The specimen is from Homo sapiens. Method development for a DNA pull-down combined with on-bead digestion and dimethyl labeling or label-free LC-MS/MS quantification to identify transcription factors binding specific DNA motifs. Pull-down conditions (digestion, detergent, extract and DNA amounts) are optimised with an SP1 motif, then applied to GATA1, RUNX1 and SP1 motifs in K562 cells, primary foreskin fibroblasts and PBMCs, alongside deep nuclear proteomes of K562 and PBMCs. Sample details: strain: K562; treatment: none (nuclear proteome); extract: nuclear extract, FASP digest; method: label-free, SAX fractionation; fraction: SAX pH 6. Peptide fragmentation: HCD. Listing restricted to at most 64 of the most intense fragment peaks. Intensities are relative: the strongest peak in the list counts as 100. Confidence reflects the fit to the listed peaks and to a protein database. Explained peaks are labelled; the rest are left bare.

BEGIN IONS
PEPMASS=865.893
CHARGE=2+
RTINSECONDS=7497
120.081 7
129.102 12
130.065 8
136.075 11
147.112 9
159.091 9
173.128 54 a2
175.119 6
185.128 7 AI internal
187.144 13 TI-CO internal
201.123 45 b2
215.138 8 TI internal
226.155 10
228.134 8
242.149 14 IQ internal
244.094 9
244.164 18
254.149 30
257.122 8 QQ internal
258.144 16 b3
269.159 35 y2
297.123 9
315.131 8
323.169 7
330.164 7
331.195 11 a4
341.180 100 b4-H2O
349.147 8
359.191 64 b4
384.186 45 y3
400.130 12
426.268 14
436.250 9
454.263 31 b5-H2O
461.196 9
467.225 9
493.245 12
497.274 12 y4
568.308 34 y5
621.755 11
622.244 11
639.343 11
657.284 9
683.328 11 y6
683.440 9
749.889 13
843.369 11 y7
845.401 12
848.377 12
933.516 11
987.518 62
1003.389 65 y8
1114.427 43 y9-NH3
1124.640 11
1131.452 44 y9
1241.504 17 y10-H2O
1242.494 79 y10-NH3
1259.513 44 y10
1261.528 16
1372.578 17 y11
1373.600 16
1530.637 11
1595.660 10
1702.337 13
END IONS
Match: SLGTIQQC(cam)C(cam)DAIDHL
Certainty: 99%
Alternatives: none
Calculated monoisotopic mass: 1729.7764 Da
Intensity explained: 63%
Residues whose order the peaks leave open: S1-L2, H14-L15